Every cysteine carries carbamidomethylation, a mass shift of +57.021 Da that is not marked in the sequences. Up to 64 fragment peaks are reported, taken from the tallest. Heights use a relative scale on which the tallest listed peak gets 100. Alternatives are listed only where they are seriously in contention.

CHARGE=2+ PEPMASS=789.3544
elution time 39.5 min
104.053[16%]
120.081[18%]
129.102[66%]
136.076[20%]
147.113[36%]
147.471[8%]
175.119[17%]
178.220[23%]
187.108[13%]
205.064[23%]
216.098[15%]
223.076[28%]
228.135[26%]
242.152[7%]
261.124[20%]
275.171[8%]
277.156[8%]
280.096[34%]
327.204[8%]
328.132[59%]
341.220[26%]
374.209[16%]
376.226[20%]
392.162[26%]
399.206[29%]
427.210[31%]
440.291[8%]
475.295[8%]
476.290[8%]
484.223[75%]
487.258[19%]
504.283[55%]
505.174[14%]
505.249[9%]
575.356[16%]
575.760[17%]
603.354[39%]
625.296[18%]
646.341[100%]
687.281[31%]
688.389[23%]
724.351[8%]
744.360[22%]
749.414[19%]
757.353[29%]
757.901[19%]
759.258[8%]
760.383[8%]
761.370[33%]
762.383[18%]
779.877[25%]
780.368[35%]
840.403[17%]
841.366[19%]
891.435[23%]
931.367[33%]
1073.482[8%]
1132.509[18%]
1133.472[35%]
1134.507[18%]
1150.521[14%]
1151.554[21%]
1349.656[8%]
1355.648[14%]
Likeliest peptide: MPYLKEEPYFGM[Oxidation]G
Reliability: firm, 99%
Chemical formula: C73H104N14O21S2; Residues whose order the peaks leave open: M1-P2, K5-E6, P8-Y9, M12-G13
Marked peaks:
223.076  y2
280.096  y3
687.281  y6
1073.482  y9
1349.656  y11
392.162  b3
505.249  b4
762.383  b6
891.435  b7
1151.554  b9
1355.648  b11
205.064  y2-H2O
216.098  y3-CH4SO
744.360  b6-H2O
1134.507  b9-NH3
757.353  precursor-CH4SO++
780.368  precursor-H2O++
374.209  internal-PYL
760.383  internal-PYLKEE
104.053  imm M
120.081  imm F
136.076  imm Y

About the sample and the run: Sample conditions: run type: standard; material: synthetic tryptic peptide pool. Mass spectrometer: Orbitrap Fusion ETD. Fragmentation method: HCD. Sample: chemically synthesised peptides.